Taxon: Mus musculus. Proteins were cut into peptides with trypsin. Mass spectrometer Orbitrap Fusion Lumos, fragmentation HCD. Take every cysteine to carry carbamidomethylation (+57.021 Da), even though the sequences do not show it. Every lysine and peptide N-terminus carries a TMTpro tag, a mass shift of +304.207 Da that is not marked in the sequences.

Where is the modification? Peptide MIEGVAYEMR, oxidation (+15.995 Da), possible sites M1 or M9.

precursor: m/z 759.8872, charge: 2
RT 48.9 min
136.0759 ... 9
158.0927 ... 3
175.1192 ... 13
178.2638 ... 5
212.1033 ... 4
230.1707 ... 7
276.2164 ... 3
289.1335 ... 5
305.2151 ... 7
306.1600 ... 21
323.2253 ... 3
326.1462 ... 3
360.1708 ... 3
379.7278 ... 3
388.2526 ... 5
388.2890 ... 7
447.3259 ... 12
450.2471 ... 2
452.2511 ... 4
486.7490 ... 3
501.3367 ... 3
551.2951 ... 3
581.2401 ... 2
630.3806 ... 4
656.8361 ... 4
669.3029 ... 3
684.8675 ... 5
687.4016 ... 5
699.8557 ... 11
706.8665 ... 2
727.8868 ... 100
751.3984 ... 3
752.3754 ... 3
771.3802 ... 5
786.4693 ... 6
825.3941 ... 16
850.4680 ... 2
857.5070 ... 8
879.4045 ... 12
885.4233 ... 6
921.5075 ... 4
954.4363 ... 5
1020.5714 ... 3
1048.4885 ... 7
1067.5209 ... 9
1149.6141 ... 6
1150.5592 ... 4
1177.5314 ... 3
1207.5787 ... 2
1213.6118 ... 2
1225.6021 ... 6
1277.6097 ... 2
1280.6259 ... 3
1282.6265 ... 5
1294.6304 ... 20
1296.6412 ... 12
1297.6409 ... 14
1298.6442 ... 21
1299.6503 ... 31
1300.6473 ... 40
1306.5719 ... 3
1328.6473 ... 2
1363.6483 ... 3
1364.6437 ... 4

So it is M1: M[+15.9949]IEGVAYEMR. Modification at M1 explains y2 at 306.1600, y7 at 825.3941 and y9 at 1067.5209; modification at M9 does not.

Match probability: 99%
Labelled peaks: imm Y = 136.0759, y1-NH3 = 158.0927, y1 = 175.1192, y2-NH3 = 289.1335, whole tag = 305.2151, y2 = 306.1600, y5-H2O++ = 326.1462, b1 = 452.2511, b2-CH4SO = 501.3367, y4-NH3 = 581.2401, b3-CH4SO = 630.3806, y5 = 669.3029, b4-CH4SO = 687.4016, prec-CH4SO++ = 727.8868, b4 = 751.3984, b5-CH4SO = 786.4693, y7 = 825.3941, b5 = 850.4680, b6-CH4SO = 857.5070, b6 = 921.5075, y8 = 954.4363, b7-CH4SO = 1020.5714, y9 = 1067.5209, b8-CH4SO = 1149.6141, b8 = 1213.6118